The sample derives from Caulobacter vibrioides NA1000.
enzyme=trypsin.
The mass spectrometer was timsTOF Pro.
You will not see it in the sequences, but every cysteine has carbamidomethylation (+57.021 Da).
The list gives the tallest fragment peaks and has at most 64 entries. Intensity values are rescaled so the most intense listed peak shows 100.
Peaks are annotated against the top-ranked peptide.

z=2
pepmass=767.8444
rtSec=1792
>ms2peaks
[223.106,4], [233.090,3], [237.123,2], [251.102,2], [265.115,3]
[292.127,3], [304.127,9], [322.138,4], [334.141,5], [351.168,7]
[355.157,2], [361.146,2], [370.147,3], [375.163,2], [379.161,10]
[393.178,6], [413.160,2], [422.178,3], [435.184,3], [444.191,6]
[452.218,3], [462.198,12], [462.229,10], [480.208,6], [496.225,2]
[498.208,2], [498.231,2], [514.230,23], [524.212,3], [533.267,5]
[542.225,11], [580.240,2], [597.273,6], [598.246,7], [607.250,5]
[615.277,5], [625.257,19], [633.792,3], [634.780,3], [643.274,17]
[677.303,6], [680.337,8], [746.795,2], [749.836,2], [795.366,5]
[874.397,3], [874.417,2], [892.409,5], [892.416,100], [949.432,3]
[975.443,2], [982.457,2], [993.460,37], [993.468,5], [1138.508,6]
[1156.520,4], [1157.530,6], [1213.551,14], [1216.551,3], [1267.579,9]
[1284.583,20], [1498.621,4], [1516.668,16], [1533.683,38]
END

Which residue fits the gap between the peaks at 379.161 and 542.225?
Observed 163.064, residue mass 163.063, matched to tyrosine (Y).

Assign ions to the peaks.
462.229 y4, 533.267 y5, 680.337 y6, 795.366 y7, 892.416 y8, 993.460 y9, 1156.520 y10, 1213.551 y11, 1284.583 y12, 251.102 b2, 322.138 b3, 379.161 b4, 542.225 b5, 643.274 b6, 874.397 y8-18, 975.443 y9-18, 1138.508 y10-18, 633.792 y12-18^2, 677.303 y13-18^2, 233.090 b2-18, 304.127 b3-18, 361.146 b4-18, 524.212 b5-18, 625.257 b6-18, 223.106 a2, 351.168 a4, 514.230 a5, 615.277 a6, 292.127 internal AGY, 334.141 internal DFA, 393.178 internal AGYT

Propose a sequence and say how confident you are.
YSAGYTPDFAGTER (99%)

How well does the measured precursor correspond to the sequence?
Calculation gives m/z 767.8441, hence an error of +0.4 ppm.

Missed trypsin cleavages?
None.

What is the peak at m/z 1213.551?
The signal at m/z 1213.551 corresponds to y11, namely the last 11 residues (GYTPDFAGTER), charge 1+.

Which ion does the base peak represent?
For m/z 892.416, the assignment is y8: the last 8 residues (PDFAGTER), charge 1+.